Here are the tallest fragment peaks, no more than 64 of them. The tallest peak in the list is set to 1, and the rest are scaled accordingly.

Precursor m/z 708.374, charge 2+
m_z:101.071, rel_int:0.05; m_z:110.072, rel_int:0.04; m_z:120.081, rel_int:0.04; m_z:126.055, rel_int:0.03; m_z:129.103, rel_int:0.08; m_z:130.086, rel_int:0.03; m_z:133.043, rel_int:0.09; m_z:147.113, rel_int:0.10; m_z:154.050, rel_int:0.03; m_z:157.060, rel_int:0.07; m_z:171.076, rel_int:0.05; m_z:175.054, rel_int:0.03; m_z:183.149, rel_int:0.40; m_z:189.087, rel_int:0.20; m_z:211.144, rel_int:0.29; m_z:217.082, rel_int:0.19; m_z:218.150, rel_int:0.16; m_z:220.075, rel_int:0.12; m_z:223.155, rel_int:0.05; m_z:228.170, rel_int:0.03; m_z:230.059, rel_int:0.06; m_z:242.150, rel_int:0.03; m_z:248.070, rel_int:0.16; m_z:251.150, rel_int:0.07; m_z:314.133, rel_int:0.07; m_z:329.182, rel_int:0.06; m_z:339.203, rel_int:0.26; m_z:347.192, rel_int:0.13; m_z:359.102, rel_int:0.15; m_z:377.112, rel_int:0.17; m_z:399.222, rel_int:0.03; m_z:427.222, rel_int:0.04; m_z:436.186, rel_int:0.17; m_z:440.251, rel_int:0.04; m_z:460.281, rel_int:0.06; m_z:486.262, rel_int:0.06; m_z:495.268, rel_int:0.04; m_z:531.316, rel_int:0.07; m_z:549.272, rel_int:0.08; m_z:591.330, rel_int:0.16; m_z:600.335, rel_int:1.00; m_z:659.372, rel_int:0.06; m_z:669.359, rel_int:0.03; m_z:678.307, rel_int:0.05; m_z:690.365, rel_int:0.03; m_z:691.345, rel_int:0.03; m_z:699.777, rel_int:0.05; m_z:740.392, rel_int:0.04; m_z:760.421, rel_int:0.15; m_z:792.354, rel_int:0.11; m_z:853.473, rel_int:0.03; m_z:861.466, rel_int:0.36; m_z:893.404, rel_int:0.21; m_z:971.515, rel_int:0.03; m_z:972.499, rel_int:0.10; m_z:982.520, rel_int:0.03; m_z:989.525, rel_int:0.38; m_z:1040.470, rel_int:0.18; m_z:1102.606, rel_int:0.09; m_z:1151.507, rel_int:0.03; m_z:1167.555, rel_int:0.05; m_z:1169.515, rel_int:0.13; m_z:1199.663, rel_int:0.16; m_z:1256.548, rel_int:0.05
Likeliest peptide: SEPLQTTQAIEAK (prob. 99%)
Backbone bonds with an ion: 10 of 12; Protein's organism: Psylliodes chrysocephalus; Observed mass: 1414.733 Da
Interpreted peaks:
m_z:101.071, rel_int:0.05, ion:immonium Q; m_z:110.072, rel_int:0.04, ion:unassigned; m_z:120.081, rel_int:0.04, ion:unassigned; m_z:126.055, rel_int:0.03, ion:unassigned; m_z:129.103, rel_int:0.08, ion:y1-H2O; m_z:130.086, rel_int:0.03, ion:y1-NH3; m_z:133.043, rel_int:0.09, ion:unassigned; m_z:147.113, rel_int:0.10, ion:y1; m_z:154.050, rel_int:0.03, ion:unassigned; m_z:157.060, rel_int:0.07, ion:unassigned; m_z:171.076, rel_int:0.05, ion:unassigned; m_z:175.054, rel_int:0.03, ion:unassigned; m_z:183.149, rel_int:0.40, ion:int PL-CO; m_z:189.087, rel_int:0.20, ion:a2; m_z:211.144, rel_int:0.29, ion:int PL; m_z:217.082, rel_int:0.19, ion:b2; m_z:218.150, rel_int:0.16, ion:y2; m_z:220.075, rel_int:0.12, ion:unassigned; m_z:223.155, rel_int:0.05, ion:unassigned; m_z:228.170, rel_int:0.03, ion:unassigned; m_z:230.059, rel_int:0.06, ion:unassigned; m_z:242.150, rel_int:0.03, ion:int LQ; m_z:248.070, rel_int:0.16, ion:unassigned; m_z:251.150, rel_int:0.07, ion:unassigned; m_z:314.133, rel_int:0.07, ion:b3; m_z:329.182, rel_int:0.06, ion:y3-H2O; m_z:339.203, rel_int:0.26, ion:int PLQ; m_z:347.192, rel_int:0.13, ion:y3; m_z:359.102, rel_int:0.15, ion:unassigned; m_z:377.112, rel_int:0.17, ion:unassigned; m_z:399.222, rel_int:0.03, ion:a4; m_z:427.222, rel_int:0.04, ion:b4; m_z:436.186, rel_int:0.17, ion:unassigned; m_z:440.251, rel_int:0.04, ion:int PLQT; m_z:460.281, rel_int:0.06, ion:unassigned; m_z:486.262, rel_int:0.06, ion:y9-H2O++; m_z:495.268, rel_int:0.04, ion:y9++; m_z:531.316, rel_int:0.07, ion:y5; m_z:549.272, rel_int:0.08, ion:unassigned; m_z:591.330, rel_int:0.16, ion:y11-H2O++; m_z:600.335, rel_int:1.00, ion:y11++; m_z:659.372, rel_int:0.06, ion:y6; m_z:669.359, rel_int:0.03, ion:int PLQTTQ; m_z:678.307, rel_int:0.05, ion:unassigned; m_z:690.365, rel_int:0.03, ion:unassigned; m_z:691.345, rel_int:0.03, ion:unassigned; m_z:699.777, rel_int:0.05, ion:unassigned; m_z:740.392, rel_int:0.04, ion:unassigned; m_z:760.421, rel_int:0.15, ion:y7; m_z:792.354, rel_int:0.11, ion:unassigned; m_z:853.473, rel_int:0.03, ion:unassigned; m_z:861.466, rel_int:0.36, ion:y8; m_z:893.404, rel_int:0.21, ion:unassigned; m_z:971.515, rel_int:0.03, ion:y9-H2O; m_z:972.499, rel_int:0.10, ion:y9-NH3; m_z:982.520, rel_int:0.03, ion:unassigned; m_z:989.525, rel_int:0.38, ion:y9; m_z:1040.470, rel_int:0.18, ion:unassigned; m_z:1102.606, rel_int:0.09, ion:y10; m_z:1151.507, rel_int:0.03, ion:unassigned; m_z:1167.555, rel_int:0.05, ion:unassigned; m_z:1169.515, rel_int:0.13, ion:unassigned; m_z:1199.663, rel_int:0.16, ion:y11; m_z:1256.548, rel_int:0.05, ion:unassigned
Further peaks fit a co-eluting peptide: C[+57.0215]SEFTNEIC[+57.0215]EK (2+), giving b2 248.07 | b3 377.11 | y3 436.19 | y4 549.27 | y5 678.31 | y6 792.35 | y7 893.40 | y8 1040.47 | y9 1169.52 | y10 1256.55

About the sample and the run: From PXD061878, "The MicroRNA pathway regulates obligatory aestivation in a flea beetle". Sampled organism(s): Psylliodes chrysocephalus. Sample conditions: material: whole body, adult females (pool of 4). Digestion of the proteins employed trypsin. Spectra were recorded on Q Exactive using HCD fragmentation.